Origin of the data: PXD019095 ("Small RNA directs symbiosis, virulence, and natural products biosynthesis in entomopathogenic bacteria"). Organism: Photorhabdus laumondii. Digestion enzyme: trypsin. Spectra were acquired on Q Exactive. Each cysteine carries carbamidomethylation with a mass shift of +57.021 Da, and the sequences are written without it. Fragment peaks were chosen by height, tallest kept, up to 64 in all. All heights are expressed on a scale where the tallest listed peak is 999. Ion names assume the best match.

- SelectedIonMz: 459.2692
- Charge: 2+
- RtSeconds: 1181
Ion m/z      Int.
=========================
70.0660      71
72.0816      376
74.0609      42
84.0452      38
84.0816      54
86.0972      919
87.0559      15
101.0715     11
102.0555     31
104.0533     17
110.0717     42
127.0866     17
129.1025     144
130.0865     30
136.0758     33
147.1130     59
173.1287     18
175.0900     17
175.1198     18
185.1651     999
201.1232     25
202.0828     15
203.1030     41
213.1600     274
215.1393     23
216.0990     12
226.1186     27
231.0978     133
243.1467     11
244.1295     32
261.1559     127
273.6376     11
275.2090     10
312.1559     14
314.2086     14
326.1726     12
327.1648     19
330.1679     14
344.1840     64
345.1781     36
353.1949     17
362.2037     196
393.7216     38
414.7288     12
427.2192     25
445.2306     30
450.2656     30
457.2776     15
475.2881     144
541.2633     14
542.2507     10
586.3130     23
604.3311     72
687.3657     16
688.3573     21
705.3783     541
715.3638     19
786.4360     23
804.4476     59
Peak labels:
m/z 147.1130: y1+
m/z 261.1559: y2+
m/z 362.2037: y3+
m/z 475.2881: y4+
m/z 604.3311: y5+
m/z 705.3783: y6+
m/z 353.1949: y6++
m/z 804.4476: y7+
m/z 213.1600: b2+
m/z 314.2086: b3+
m/z 129.1025: y1-H2O+
m/z 130.0865: y1-NH3+
m/z 243.1467: y2-H2O+
m/z 244.1295: y2-NH3+
m/z 345.1781: y3-NH3+
m/z 457.2776: y4-H2O+
m/z 687.3657: y6-H2O+
m/z 688.3573: y6-NH3+
m/z 786.4360: y7-H2O+
m/z 393.7216: y7-H2O++
m/z 185.1651: a2+
m/z 450.2656: parent-H2O++
m/z 173.1287: VT-CO internal
m/z 201.1232: VT internal
m/z 203.1030: TE-CO internal
m/z 215.1393: IT internal
m/z 216.0990: TN internal
m/z 231.0978: TE internal
m/z 312.1559: VTE-H2O internal
m/z 326.1726: TEI-H2O internal
m/z 330.1679: VTE internal
m/z 344.1840: TEI internal
m/z 445.2306: TEIT internal
m/z 72.0816: imm. V
m/z 74.0609: imm. T
m/z 84.0452: imm. E-H2O
m/z 84.0816: imm. K-NH3
m/z 86.0972: imm. L/I
m/z 87.0559: imm. N
m/z 102.0555: imm. E
Assignment: LVTEITNK
Assignment confidence: 99%
Calculated mass: 916.5229 Da; Precursor error: +1.0 ppm; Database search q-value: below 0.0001; From protein: ABC transporter substrate-binding protein (GPY51_01635, A0A6L9JFS6); Residues: 194-201; Neutral mass: 916.524 Da